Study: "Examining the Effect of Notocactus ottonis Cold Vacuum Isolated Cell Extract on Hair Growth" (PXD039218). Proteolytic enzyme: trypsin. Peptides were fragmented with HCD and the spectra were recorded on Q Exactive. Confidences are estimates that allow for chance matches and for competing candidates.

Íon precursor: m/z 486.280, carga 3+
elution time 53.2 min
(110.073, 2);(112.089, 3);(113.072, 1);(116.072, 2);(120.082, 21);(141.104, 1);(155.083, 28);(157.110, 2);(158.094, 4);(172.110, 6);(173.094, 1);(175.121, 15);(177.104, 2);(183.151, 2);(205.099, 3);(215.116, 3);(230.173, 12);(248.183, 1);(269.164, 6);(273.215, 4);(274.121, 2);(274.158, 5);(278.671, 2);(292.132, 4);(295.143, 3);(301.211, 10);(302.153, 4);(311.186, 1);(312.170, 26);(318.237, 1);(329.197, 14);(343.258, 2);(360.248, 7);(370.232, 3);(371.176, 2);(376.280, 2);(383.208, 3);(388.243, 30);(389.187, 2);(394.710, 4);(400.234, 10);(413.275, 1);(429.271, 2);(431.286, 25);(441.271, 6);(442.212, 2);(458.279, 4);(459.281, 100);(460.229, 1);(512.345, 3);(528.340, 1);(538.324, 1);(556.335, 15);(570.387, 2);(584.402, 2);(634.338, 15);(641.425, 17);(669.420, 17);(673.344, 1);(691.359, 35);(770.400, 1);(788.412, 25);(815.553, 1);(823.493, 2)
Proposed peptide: [TMT6plex]-ASAPLPGFSAPGR
Probability correct: 0.99
PTMs: a TMT 6/10/11-plex tag on the N-terminus
Calculated mass: 1455.8037 Da
Order taken from the database: F8-S9, P11-G12
Peak labels: 175.12 y1 | 329.20 y3 | 400.23 y4 | 634.34 y6 | 691.36 y7 | 788.41 y8 | 394.71 y8 2+ | 301.21 b1 | 388.24 b2 | 459.28 b3 | 556.34 b4 | 669.42 b5 | 823.49 b7 | 157.11 y1-H2O | 158.09 y1-NH3 | 215.12 y2-NH3 | 311.19 y3-H2O | 312.17 y3-NH3 | 383.21 y4-NH3 | 673.34 y7-H2O | 770.40 y8-H2O | 370.23 b2-H2O | 441.27 b3-H2O | 538.32 b4-H2O | 273.22 a1 | 360.25 a2 | 431.29 a3 | 528.34 a4 | 641.43 a5 | 155.08 internal PG | 177.10 internal GF-CO | 205.10 internal GF | 274.12 internal GFS-H2O | 292.13 internal GFS | 302.15 internal PGF | 389.19 internal PGFS | 112.09 immonium R-NH3 | 120.08 immonium F | 230.17 cleaved tag